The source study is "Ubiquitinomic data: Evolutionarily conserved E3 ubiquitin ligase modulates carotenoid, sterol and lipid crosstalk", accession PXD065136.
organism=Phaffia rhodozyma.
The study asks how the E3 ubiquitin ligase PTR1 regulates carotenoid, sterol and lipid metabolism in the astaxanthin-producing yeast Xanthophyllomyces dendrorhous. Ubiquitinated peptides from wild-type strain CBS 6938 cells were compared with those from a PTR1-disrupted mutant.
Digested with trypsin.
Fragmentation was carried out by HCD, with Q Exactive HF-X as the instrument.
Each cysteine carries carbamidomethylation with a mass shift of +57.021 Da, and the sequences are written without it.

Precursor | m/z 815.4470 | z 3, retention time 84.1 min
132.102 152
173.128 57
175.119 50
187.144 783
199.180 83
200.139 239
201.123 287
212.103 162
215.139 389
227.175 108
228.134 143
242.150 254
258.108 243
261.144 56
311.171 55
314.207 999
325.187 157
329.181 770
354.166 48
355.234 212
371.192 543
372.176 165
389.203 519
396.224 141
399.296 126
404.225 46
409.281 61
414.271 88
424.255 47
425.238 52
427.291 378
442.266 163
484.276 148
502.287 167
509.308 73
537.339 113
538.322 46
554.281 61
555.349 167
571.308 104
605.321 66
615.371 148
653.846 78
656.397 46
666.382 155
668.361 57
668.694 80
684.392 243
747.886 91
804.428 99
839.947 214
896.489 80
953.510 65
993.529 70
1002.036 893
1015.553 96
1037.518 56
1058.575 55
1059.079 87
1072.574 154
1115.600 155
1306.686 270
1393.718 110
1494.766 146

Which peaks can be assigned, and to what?
y(1) 175.119, y(4) 404.225, y(10) 1015.553, y(11) 1072.574, y(12)^2 605.321, y(13) 1306.686, y(13)^2 653.846, y(14) 1393.718, y(15) 1494.766, y(15)^2 747.886, y(16)^2 804.428, y(17)^2 839.947, y(18)^2 896.489, y(19)^2 953.510, y(20)^2 1002.036, y(21)^2 1058.575, y(22)^2 1115.600, b(2) 215.139, b(3) 329.181, b(4) 442.266, y(20)-NH3^2 993.529, b(3)-H2O 311.171, b(4)-H2O 424.255, b(4)-NH3 425.238, a(2) 187.144, a(4) 414.271, internal SI-CO 173.128, internal II-CO 199.180, internal IN-CO 200.139, internal SI 201.123, internal PN 212.103, internal II 227.175, internal IN 228.134, internal SII 314.207, internal NLP 325.187, internal PNIA 396.224, internal PNIAI 509.308, y(21)^2 M+1 1059.079

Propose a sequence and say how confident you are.
TINLPNIAITSPHGPSNSIIAASR
Certainty: very high, 99%